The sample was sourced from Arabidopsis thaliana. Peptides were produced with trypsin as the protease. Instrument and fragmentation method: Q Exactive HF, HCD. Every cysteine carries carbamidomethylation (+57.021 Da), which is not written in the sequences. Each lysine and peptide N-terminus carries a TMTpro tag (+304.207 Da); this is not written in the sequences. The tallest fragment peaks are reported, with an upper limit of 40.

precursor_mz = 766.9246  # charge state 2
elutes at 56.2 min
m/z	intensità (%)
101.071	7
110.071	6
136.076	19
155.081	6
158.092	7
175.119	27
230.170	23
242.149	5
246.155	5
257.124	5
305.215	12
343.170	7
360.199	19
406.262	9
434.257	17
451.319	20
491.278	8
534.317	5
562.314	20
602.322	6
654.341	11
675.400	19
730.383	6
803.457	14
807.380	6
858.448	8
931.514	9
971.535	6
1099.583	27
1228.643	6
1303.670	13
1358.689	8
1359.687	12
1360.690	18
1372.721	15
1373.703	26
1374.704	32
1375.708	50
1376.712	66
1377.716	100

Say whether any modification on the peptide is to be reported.
The answer is no.

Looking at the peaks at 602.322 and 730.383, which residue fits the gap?
gap=128.061; residue=glutamine (Q); residue mass=128.059

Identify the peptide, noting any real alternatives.
EGAIQQLENAR (confidence 99%)

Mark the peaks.
| m/z | ion |
|---|---|
| 101.071 | Imm-Q |
| 158.092 | y1-NH3 |
| 175.119 | y1 |
| 242.149 | int GAI |
| 246.155 | y2 |
| 305.215 | cleaved tag |
| 343.170 | y3-NH3 |
| 360.199 | y3 |
| 406.262 | a1 |
| 434.257 | b1 |
| 491.278 | b2 |
| 534.317 | a3 |
| 562.314 | b3 |
| 602.322 | y5 |
| 675.400 | b4 |
| 730.383 | y6 |
| 803.457 | b5 |
| 858.448 | y7 |
| 931.514 | b6 |
| 971.535 | y8 |
| 1099.583 | y10 |

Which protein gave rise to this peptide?
ATP synthase subunit b, chloroplastic (atpF, P56759), residues 72 to 82.

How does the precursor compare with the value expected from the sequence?
Error +4.4 ppm vs. calculated m/z 766.9212.

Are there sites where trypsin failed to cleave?
Missed cleavages: none.

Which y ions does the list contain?
y1, y2, y3, y5, y6, y7, y8 and y10.